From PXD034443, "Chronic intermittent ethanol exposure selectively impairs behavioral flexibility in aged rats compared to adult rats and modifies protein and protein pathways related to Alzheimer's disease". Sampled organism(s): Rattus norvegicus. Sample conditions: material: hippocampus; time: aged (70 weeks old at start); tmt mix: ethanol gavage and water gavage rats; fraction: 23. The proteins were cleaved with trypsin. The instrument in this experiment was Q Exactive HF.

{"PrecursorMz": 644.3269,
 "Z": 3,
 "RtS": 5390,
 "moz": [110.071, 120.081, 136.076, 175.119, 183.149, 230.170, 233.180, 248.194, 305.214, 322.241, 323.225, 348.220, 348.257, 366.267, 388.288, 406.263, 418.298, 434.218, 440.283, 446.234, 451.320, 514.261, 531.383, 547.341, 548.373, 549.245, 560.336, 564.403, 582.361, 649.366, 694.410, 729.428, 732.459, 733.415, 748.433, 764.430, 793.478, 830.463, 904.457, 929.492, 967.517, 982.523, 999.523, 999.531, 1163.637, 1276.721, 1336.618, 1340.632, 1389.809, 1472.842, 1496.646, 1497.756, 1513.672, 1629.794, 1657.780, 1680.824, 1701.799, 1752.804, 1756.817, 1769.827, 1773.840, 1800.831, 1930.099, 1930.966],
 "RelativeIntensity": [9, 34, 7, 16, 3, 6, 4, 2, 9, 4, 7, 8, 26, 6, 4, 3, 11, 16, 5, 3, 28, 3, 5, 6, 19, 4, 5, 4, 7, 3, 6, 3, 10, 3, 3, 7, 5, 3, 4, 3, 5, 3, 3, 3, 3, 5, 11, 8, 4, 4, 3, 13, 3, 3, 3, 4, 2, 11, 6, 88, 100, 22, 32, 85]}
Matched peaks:
y1	175.119
y3	434.218
y4	549.245
y7	904.457
y12	1513.672
b1	418.298
b3	649.366
b4	748.433
b10	1497.756
b11	1657.780
y11-NH3	1336.618
y12-NH3	1496.646
a11	1629.794
precursor	1930.966
tag ion	305.214
Interpretation: [+304.2071]-IC[+57.0215]AVQEIIEDC[+57.0215]VR plus a sodium ion in place of a proton (+21.982 Da), site not determined
Confidence: toss-up